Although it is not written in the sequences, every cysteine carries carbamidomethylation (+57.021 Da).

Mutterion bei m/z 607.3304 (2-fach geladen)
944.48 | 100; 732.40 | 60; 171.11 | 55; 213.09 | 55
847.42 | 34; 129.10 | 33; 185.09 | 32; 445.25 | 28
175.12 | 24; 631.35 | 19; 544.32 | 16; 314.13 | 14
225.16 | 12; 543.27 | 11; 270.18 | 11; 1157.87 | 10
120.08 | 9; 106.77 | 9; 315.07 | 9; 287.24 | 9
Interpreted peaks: 175.12 (y1) | 445.25 (y4) | 544.32 (y5) | 631.35 (y6) | 732.40 (y7) | 847.42 (y8) | 944.48 (y9) | 171.11 (b2) | 270.18 (b3) | 185.09 (int(PD-CO)) | 213.09 (int(PD)) | 314.13 (int(PDT))
Call: IGVPDTSVAQAR (confident)
Modifications: none; Precursor mass error: -0.0 ppm; Matched intensity: 81%; Bonds covered: 8 of 11; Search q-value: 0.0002

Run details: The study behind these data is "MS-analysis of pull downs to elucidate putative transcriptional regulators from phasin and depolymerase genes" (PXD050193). The sample was prepared from Cupriavidus necator H16. The sample: strain: Re2058/pCB113 (derived from H16); material: promoter pull-down eluate from crude protein extract; medium: mineral salts medium with canola oil and urea; treatment: promoter DNA pull-down. The proteins had been digested by trypsin. The spectra were recorded on Q Exactive HF. Fragment peaks have been charge-reduced to 1+ wherever their charge could be determined.